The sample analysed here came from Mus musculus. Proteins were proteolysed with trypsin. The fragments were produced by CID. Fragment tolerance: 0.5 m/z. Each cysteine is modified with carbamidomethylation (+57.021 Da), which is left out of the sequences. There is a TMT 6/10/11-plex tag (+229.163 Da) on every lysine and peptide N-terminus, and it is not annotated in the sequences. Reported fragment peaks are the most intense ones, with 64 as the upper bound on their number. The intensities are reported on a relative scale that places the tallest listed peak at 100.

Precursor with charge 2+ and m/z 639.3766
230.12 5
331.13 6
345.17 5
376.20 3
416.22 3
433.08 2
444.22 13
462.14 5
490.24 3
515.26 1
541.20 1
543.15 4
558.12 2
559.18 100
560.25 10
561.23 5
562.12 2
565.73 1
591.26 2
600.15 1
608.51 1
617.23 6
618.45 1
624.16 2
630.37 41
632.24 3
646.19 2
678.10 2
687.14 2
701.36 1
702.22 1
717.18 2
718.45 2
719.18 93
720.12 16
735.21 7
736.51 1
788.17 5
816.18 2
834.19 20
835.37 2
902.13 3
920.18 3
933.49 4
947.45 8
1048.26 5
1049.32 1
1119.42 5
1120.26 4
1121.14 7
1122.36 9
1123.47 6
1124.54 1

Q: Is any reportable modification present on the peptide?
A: Negative.

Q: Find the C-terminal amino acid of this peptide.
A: K (lysine).

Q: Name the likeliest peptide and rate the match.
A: DVVGSGTGK - 0.98

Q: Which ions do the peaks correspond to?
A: 345.17 b1, 376.20 y1, 444.22 b2, 543.15 b3, 630.37 parent-H2O++, 735.21 y6, 933.49 y8

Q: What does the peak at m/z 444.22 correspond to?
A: Ion b2 is the peak at m/z 444.22: the first 2 residues (DV), charge 1+.

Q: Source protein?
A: BCAS3 microtubule associated cell migration factor (Bcas3, F6VJ09), residues 38 to 46.